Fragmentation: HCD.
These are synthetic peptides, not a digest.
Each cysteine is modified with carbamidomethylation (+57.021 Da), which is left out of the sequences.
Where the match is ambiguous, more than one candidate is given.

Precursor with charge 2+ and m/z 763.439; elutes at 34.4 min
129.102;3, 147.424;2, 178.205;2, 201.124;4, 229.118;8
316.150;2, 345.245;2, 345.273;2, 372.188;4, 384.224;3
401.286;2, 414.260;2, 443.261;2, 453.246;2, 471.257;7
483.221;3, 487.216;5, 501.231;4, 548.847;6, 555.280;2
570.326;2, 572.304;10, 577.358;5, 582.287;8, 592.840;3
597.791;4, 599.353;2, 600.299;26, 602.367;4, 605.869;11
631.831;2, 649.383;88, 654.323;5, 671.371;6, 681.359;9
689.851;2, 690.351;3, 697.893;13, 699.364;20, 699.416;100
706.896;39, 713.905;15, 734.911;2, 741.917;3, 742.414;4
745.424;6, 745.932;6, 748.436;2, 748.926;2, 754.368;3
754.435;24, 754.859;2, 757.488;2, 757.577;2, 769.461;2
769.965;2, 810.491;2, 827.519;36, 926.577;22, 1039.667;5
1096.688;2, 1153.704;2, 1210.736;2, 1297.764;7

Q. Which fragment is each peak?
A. y3 +LRL (401.286); y6 +GGS (602.367); y7 +P (699.416); y8 +K (827.519); y8++ (414.260); y9 +V (926.577); y10 +L (1039.667); y11 +G (1096.688); y11++ (548.847); y12 +G (1153.704); y12++ (577.358); y13 +G (1210.736); y13++ (605.869); y14 +S (1297.764); y14++ (649.383); y15++ +E (713.905); b2 +VE (229.118); b3 +S (316.150); b6 +GGG (487.216); b7 +L (600.299); b8 +V (699.364); b15++ (697.893); y8-NH3 (810.491); b7-H2O (582.287); b8-H2O (681.359); a2 (201.124); a7 (572.304); a8 (671.371); precursor-H2O++ (754.435)

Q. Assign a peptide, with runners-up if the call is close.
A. VESGGGLVKPGGSLRL
Confidence: confident

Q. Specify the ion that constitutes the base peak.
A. m/z 699.416 corresponds to y7, i.e. the last 7 residues (PGGSLRL), charge 1+.

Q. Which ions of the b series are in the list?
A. b2, b3, b6, b7, b8 and b15.

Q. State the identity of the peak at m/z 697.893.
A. At m/z 697.893 the ion is b15++, which denotes the first 15 residues (VESGGGLVKPGGSLR), charge 2+.

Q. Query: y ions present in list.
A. y3, y6, y7, y8, y9, y10, y11, y12, y13, y14 and y15.